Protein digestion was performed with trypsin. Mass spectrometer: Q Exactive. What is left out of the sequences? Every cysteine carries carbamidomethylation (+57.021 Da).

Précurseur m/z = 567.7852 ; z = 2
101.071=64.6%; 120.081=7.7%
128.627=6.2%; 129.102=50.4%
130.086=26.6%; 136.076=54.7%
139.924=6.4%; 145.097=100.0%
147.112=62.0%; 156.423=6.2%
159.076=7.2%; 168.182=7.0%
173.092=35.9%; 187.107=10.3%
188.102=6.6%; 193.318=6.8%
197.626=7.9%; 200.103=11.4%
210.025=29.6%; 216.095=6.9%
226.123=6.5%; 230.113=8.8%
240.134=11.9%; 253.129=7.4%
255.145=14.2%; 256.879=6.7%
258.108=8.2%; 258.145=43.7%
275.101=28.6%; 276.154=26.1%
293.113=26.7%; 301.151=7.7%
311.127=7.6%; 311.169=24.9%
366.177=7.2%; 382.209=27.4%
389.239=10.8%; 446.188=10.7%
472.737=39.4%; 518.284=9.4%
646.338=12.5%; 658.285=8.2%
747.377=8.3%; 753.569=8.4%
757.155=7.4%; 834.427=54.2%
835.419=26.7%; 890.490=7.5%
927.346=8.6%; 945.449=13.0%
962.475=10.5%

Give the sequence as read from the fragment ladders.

With m/z 567.7852 and charge 2+, the precursor has a neutral mass of 1133.556 Da.

y ladder from the C-terminus, baseline water + proton = 19.018:
y1 147.112: +128.094 = K
y2 276.154: +129.042 = E
y3 389.239: +113.085 = L/I
y4 518.284: +129.045 = E
y5 646.338: +128.054 = Q
y6 747.377: +101.039 = T
y7 834.427: +87.050 = S
y8 962.475: +128.048 = Q
Intact peptide (MH+) less the final y ion: 172.09 = a gap that may be A + T (this step gives no order)

b series, reading in from the N-terminus, initial value a proton (1.007):
b2 173.092: +172.085 = a gap that may be A + T (this step gives no order)
b3 301.151: +128.059 = Q

From these steps alone: (172.085 Da)QSTQELEK. L = Leu or Ile.

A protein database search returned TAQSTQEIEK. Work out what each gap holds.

The gap of 172.085 is TA, calculated 172.085.
Whole peptide: calculated 1133.556 Da, measured 1133.556.

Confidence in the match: 99%
Peak labels: 101.071 imm(Q), 129.102 y1-H2O, 130.086 y1-NH3, 145.097 a2, 147.112 y1, 173.092 b2, 200.103 int. AQ, 230.113 int. TQ, 258.108 int. QE, 258.145 y2-H2O, 276.154 y2, 301.151 b3, 389.239 y3, 446.188 int. STQE, 472.737 y8-H2O++, 518.284 y4, 646.338 y5, 747.377 y6, 834.427 y7, 945.449 y8-NH3, 962.475 y8